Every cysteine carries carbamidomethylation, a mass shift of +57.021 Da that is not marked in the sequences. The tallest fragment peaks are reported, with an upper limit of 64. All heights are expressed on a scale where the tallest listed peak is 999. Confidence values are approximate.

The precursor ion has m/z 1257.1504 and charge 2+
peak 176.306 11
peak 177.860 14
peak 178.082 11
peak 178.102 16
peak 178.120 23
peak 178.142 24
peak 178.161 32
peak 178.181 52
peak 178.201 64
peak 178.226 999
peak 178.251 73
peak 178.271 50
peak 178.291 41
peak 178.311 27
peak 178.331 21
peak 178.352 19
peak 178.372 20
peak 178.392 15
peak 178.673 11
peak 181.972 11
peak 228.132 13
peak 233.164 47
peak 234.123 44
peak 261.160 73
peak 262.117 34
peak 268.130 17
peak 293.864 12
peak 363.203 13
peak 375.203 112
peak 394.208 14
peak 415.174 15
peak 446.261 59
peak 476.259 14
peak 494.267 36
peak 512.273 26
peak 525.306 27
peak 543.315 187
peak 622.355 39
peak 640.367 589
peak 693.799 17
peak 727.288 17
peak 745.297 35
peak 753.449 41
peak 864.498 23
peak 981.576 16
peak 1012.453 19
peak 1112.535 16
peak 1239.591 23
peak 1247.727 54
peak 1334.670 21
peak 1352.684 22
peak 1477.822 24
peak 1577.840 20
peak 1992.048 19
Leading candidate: LFNFPSTETNDGPIVQLPPPTTK
Probability correct: 0.60
Alternative assignments: IFNFPSTETNDGPIVQLPPPTTK [0.25]
The sequence fits with Ile and with Leu.
Measured neutral mass: 2512.286 Da
What each peak is for the first candidate:
  640.367 y(6)
  543.315 y(5)
  375.203 b(3)
  261.160 b(2)
  446.261 y(4)
  1247.727 y(12)
  233.164 a(2)
  753.449 y(7)
  622.355 y(6)-H2O
  525.306 y(5)-H2O
  1577.840 y(15)
  1992.048 y(19)

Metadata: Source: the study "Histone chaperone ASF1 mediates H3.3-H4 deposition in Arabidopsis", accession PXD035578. Organism(s): Arabidopsis thaliana. The sample: strain: Col-0; method: IP-MS, 140 min gradient, Orbitrap. The digest was prepared with trypsin. Acquired with HCD fragmentation.